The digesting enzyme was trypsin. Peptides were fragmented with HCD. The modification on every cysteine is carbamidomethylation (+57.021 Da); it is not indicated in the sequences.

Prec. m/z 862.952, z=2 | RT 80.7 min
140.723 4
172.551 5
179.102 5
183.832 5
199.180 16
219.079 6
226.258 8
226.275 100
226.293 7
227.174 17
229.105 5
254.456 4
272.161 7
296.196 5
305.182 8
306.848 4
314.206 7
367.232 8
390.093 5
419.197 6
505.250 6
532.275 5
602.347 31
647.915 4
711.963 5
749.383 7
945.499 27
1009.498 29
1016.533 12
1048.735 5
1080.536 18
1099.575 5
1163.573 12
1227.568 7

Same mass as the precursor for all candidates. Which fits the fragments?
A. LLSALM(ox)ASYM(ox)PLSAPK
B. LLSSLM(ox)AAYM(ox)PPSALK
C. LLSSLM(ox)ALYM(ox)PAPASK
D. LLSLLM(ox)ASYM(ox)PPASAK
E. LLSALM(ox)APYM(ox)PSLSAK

E, peptide LLSALM(ox)APYM(ox)PSLSAK. b and y ions matched to peaks: 6 for A, 2 for B, 3 for C, 3 for D and 9 for E.

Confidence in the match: 99%
Fragment assignments:
199.180  a(2)
227.174  b(2)
272.161  int. LSA
296.196  b(3)-H2O
305.182  y(3)
314.206  b(3)
367.232  b(4)-H2O
419.197  int. SALM(ox)
505.250  y(9)++
602.347  y(6)
749.383  y(7)
945.499  y(9)-CH4SO
1009.498  y(9)
1016.533  y(10)-CH4SO
1080.536  y(10)
1163.573  y(11)-CH4SO
1227.568  y(11)